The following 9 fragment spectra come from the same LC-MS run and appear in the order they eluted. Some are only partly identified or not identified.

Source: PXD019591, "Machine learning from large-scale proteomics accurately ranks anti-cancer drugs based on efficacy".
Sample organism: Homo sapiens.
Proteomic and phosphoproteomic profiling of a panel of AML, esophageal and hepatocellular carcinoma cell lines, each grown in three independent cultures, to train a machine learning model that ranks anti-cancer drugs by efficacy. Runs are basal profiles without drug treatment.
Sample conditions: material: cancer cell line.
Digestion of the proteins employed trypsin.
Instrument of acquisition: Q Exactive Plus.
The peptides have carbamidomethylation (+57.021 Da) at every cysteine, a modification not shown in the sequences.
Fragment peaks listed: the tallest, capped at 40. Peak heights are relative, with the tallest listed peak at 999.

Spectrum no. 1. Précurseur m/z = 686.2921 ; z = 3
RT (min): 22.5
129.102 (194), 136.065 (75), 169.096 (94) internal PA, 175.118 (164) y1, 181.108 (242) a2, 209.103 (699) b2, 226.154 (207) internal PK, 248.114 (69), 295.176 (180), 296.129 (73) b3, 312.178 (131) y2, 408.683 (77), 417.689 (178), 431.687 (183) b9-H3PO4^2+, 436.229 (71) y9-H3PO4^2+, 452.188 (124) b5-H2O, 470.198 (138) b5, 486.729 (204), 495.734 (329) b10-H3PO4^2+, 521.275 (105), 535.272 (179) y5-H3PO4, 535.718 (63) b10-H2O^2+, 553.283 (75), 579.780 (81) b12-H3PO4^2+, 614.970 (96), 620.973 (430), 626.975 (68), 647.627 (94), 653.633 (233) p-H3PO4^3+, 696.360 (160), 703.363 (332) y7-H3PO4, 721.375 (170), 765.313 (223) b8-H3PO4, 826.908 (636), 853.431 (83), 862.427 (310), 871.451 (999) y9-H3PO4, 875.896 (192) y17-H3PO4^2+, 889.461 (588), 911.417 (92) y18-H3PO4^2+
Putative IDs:
1) HASSSPES(+79.97)PKPAPAPGS(+79.97)HR | high
PTMs: phosphorylation on S8 and phosphorylation on S17
Chemical formula: C80H127N27O33P2
Monoisotopic mass: 2055.8565 Da
Share of listed intensity explained: 56%
Bond coverage: 5 of 18
Protein's organism: Homo sapiens

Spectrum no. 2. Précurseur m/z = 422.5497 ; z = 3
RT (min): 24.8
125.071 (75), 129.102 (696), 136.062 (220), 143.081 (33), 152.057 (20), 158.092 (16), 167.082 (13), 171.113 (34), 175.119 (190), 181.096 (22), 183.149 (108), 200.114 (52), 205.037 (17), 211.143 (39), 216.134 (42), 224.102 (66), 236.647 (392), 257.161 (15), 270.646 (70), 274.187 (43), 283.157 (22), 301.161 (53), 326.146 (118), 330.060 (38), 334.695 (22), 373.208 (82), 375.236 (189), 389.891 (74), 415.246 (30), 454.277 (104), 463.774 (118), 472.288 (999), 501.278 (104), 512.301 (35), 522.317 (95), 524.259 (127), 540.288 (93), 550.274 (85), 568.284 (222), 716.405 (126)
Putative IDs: no confident match

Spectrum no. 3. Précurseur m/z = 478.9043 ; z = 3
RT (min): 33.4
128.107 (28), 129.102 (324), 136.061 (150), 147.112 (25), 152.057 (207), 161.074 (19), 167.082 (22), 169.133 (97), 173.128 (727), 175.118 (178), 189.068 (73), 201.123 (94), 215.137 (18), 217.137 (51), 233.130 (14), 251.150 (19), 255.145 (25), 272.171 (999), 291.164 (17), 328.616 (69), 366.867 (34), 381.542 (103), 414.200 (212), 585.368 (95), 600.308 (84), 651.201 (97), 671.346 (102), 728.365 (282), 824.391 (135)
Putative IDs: no reliable match

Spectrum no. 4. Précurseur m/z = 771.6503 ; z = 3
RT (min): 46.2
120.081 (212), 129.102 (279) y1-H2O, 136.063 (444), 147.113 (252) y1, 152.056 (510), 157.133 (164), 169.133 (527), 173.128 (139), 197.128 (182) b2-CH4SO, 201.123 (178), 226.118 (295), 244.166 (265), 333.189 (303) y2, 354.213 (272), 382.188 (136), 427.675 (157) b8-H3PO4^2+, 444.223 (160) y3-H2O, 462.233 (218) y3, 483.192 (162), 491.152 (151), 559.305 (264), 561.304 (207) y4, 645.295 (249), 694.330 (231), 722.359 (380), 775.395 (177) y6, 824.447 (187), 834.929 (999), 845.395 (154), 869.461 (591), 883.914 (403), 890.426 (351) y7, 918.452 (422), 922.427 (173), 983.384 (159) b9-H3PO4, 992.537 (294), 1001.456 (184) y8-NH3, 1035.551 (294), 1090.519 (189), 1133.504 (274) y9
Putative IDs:
1) LM(+15.99)HNAS(+79.97)DSEVDQDDVVEWK | low
2) LM(+15.99)HNASDS(+79.97)EVDQDDVVEWK | low
Positional isomers that this scan does not fully resolve.
Protein's organism: Homo sapiens

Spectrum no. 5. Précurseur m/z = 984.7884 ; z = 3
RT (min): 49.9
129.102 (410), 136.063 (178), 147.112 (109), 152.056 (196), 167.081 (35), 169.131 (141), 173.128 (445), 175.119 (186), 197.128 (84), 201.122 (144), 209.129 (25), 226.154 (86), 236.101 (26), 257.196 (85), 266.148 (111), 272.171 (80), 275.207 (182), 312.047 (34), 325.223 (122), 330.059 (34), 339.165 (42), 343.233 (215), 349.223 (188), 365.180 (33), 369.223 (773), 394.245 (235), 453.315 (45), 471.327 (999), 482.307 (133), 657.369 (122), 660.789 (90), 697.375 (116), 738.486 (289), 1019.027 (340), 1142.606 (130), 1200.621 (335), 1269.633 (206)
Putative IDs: no peptide assigned

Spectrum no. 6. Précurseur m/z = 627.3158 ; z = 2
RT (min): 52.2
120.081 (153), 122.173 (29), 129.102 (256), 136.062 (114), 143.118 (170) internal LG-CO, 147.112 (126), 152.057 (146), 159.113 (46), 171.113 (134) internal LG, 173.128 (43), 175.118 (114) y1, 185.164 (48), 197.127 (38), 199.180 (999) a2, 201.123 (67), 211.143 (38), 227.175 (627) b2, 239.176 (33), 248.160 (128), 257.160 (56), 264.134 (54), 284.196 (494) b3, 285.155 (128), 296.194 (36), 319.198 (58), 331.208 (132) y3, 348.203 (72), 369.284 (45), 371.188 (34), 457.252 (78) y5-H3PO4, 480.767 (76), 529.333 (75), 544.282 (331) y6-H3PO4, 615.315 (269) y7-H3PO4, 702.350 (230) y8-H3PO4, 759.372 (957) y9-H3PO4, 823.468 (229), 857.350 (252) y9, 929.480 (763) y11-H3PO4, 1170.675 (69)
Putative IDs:
1) LLGLGSASGS(+79.97)VGR | high
2) LLGLGSAS(+79.97)GSVGR | very low
Positional isomers that this scan does not fully resolve.
PTMs: phosphorylation on S10
Chemical formula: C49H89N16O20P
Monoisotopic mass: 1252.6177 Da
Share of listed intensity explained: 72%
Bond coverage: 5 of 12
Protein's organism: Homo sapiens

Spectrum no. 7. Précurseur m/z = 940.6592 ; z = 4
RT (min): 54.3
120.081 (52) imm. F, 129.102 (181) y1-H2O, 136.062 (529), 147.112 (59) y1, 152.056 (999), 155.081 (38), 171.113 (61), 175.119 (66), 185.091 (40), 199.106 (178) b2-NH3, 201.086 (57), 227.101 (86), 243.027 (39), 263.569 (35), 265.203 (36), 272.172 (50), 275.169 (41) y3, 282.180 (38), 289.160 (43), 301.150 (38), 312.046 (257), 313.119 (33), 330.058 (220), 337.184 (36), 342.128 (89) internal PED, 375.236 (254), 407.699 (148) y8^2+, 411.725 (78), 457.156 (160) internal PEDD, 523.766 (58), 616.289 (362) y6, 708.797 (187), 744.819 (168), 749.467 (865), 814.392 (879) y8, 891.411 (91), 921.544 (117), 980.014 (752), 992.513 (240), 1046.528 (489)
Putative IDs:
1) SKPSS(+79.97)PVVSEKEFNLDDNIPEDDS(+79.97)GVPTPEDAGK | very low
2) S(+79.97)KPSS(+79.97)PVVSEKEFNLDDNIPEDDSGVPTPEDAGK | very low
3) S(+79.97)KPSSPVVSEKEFNLDDNIPEDDS(+79.97)GVPTPEDAGK | very low
4) SKPSS(+79.97)PVVS(+79.97)EKEFNLDDNIPEDDSGVPTPEDAGK | very low
Positional isomers that this scan does not fully resolve.

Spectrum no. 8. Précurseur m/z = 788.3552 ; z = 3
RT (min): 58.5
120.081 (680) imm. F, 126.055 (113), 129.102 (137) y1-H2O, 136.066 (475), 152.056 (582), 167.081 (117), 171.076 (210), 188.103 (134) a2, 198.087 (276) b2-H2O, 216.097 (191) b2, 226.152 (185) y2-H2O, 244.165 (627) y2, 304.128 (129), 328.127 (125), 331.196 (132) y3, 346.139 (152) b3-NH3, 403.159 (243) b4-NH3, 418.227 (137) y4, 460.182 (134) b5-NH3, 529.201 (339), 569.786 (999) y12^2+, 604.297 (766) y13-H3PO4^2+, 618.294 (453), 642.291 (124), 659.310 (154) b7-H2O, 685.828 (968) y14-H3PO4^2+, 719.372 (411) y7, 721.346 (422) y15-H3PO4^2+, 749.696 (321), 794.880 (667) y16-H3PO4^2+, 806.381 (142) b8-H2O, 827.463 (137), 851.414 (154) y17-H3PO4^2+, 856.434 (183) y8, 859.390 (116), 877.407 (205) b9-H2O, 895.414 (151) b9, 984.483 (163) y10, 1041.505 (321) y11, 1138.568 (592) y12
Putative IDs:
1) QSFGGSLFAYS(+79.97)PGGAHGMLSSPK | very high
PTMs: phosphorylation on S11
Chemical formula: C102H152N27O34PS
Monoisotopic mass: 2362.0453 Da
Share of listed intensity explained: 74%
Bond coverage: 10 of 22
Protein's organism: Homo sapiens

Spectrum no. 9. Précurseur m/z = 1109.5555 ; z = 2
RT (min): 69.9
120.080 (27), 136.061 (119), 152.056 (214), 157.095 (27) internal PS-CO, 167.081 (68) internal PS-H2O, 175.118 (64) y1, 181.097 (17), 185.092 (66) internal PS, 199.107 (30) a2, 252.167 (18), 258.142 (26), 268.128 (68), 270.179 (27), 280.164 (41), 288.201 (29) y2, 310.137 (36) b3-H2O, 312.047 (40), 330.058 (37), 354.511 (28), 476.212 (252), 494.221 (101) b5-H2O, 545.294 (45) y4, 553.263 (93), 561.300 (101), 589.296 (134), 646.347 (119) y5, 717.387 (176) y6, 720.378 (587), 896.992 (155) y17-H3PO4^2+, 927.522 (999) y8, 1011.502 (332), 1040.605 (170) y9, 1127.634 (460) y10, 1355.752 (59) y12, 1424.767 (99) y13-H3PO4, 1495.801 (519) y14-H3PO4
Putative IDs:
1) EPTPSIAS(+79.97)DISLPIATQELR | very high
PTMs: phosphorylation on S8
Chemical formula: C93H157N24O36P
Monoisotopic mass: 2217.0930 Da
Share of listed intensity explained: 60%
Bond coverage: 9 of 19
Protein's organism: Homo sapiens